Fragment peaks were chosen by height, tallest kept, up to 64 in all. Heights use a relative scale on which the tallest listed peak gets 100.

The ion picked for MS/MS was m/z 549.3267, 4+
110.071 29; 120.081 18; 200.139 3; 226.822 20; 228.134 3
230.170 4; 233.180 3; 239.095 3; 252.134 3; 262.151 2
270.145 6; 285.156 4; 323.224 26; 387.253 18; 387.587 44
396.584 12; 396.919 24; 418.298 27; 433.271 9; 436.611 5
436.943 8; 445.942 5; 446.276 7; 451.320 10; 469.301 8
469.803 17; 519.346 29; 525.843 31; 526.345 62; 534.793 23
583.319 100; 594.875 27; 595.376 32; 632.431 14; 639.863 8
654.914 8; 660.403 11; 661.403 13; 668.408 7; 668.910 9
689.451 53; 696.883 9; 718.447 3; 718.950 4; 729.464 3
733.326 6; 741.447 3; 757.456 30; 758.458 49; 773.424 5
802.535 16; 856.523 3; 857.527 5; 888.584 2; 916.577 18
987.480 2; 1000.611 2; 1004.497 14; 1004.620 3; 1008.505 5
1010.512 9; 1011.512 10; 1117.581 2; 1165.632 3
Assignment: (tmtpro)-ITIGLNLPSGEMGRK(tmtpro)
Confidence: 0.99
Modifications: a TMTpro tag on the N-terminus and a TMTpro tag on K15
Molecular formula: C84[13C]14H170N22[15N]4O27S
Mass error: -1.1 ppm
Share of listed intensity explained: 34%
Neutral mass: 2193.278 Da
Residues whose order the peaks leave open: S9-R14
Peak annotations: y1 at 451.320; y7²⁺ at 534.793; y8 at 1165.632; y8²⁺ at 583.319; y9²⁺ at 639.863; y10²⁺ at 696.883; b1 at 418.298; b2 at 519.346; b3 at 632.431; b4 at 689.451; b5 at 802.535; b6 at 916.577; y12-NH3²⁺ at 773.424; a6 at 888.584; int(GLN) at 285.156

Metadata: The digestion used trypsin. Acquired on Orbitrap Fusion Lumos.